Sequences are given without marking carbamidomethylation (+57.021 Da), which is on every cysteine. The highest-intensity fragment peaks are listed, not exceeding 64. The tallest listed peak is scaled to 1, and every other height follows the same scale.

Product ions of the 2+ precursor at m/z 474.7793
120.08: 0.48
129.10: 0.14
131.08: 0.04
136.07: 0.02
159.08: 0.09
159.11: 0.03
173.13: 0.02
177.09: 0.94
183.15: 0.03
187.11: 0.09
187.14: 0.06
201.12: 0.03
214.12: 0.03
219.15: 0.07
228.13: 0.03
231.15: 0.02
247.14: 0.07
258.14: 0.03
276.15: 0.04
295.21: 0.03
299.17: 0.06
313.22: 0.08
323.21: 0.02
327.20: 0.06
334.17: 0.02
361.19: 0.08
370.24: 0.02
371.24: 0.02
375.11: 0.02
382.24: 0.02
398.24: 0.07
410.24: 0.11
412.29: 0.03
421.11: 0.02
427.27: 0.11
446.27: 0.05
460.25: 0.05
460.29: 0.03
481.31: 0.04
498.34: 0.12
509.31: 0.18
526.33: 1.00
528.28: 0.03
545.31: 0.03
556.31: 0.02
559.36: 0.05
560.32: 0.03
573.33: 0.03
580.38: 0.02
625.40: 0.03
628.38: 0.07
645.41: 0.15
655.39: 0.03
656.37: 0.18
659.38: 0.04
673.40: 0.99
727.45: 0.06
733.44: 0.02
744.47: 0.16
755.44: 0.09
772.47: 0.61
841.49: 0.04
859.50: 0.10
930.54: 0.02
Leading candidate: KAINVFVSA
Match probability: 99%
Error: +0.0 ppm | Matched intensity: 85% | Backbone bonds with an ion: 6 of 8 | Protein: Programmed cell death protein 10 (PDCD10, Q9BUL8) | Position in protein: 186-194
Fragment matches:
120.08: 0.48 <Imm-F>
129.10: 0.14 <?>
131.08: 0.04 <?>
136.07: 0.02 <?>
159.08: 0.09 <y2-H2O>
159.11: 0.03 <internal VS-CO>
173.13: 0.02 <?>
177.09: 0.94 <y2>
183.15: 0.03 <?>
187.11: 0.09 <internal VS>
187.14: 0.06 <?>
201.12: 0.03 <?>
214.12: 0.03 <internal NV>
219.15: 0.07 <internal VF-CO>
228.13: 0.03 <internal IN>
231.15: 0.02 <?>
247.14: 0.07 <internal VF>
258.14: 0.03 <y3-H2O>
276.15: 0.04 <y3>
295.21: 0.03 <b3-H2O>
299.17: 0.06 <internal AIN>
313.22: 0.08 <b3>
323.21: 0.02 <?>
327.20: 0.06 <internal INV>
334.17: 0.02 <internal FVS>
361.19: 0.08 <internal NVF>
370.24: 0.02 <?>
371.24: 0.02 <?>
375.11: 0.02 <?>
382.24: 0.02 <?>
398.24: 0.07 <internal AINV>
410.24: 0.11 <b4-NH3>
412.29: 0.03 <?>
421.11: 0.02 <?>
427.27: 0.11 <b4>
446.27: 0.05 <?>
460.25: 0.05 <internal NVFV>
460.29: 0.03 <?>
481.31: 0.04 <?>
498.34: 0.12 <a5>
509.31: 0.18 <b5-NH3>
526.33: 1.00 <b5>
528.28: 0.03 <?>
545.31: 0.03 <?>
556.31: 0.02 <?>
559.36: 0.05 <?>
560.32: 0.03 <?>
573.33: 0.03 <?>
580.38: 0.02 <?>
625.40: 0.03 <?>
628.38: 0.07 <?>
645.41: 0.15 <a6>
655.39: 0.03 <b6-H2O>
656.37: 0.18 <b6-NH3>
659.38: 0.04 <?>
673.40: 0.99 <b6>
727.45: 0.06 <?>
733.44: 0.02 <?>
744.47: 0.16 <a7>
755.44: 0.09 <b7-NH3>
772.47: 0.61 <b7>
841.49: 0.04 <b8-H2O>
859.50: 0.10 <b8>
930.54: 0.02 <?>

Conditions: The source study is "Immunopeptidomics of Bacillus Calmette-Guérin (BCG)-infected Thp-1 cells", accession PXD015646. The sample: organism: Homo sapiens infected with Mycobacterium bovis BCG; strain: THP-1; material: macrophage-like cells (PMA-differentiated); treatment: infection with BCG-GFP; extract: HLA class I-bound peptides (W6/32 immunoprecipitation); fraction: pooled odd HPLC fractions. Undigested sample; no protease applied. Acquired on Orbitrap Fusion Lumos.